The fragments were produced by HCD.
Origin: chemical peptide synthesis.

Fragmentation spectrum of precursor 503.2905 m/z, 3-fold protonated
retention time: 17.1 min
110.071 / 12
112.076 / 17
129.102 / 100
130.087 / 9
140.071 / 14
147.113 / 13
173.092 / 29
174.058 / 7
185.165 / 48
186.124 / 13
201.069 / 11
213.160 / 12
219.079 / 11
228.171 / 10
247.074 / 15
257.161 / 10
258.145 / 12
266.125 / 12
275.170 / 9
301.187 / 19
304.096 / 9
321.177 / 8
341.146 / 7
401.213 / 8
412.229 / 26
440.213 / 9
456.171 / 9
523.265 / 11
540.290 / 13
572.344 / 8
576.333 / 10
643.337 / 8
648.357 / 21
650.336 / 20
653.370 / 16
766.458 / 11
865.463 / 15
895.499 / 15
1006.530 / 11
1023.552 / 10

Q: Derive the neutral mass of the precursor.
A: 1506.850 Da, found by subtracting 1.00728 from the m/z and multiplying the difference by 3.

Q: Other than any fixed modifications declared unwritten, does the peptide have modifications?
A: The answer is no.

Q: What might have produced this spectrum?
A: VLSGKQELIQHQK
Match probability: 99%

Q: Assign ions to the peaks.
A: imm H = 110.071, y1-H2O = 129.102, y1-NH3 = 130.087, y1 = 147.113, a2 = 185.165, int. GK = 186.124, b2 = 213.160, y2-H2O = 257.161, y2-NH3 = 258.145, int. QH = 266.125, y2 = 275.170, int. SGKQ = 401.213, y3 = 412.229, y4-NH3 = 523.265, y4 = 540.290, y9^2 = 576.333, y11^2 = 648.357, y5 = 653.370, y6 = 766.458, y7 = 895.499, y8-NH3 = 1006.530, y8 = 1023.552

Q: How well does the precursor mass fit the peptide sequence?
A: theoretical_mz=503.2912; error=-1.4 ppm.

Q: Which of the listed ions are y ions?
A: y1, y2, y3, y4, y5, y6, y7, y8, y9 and y11.

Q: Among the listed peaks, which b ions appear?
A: b2.

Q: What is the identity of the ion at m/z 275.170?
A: m/z 275.170: y2, the last 2 residues (QK), charge 1+.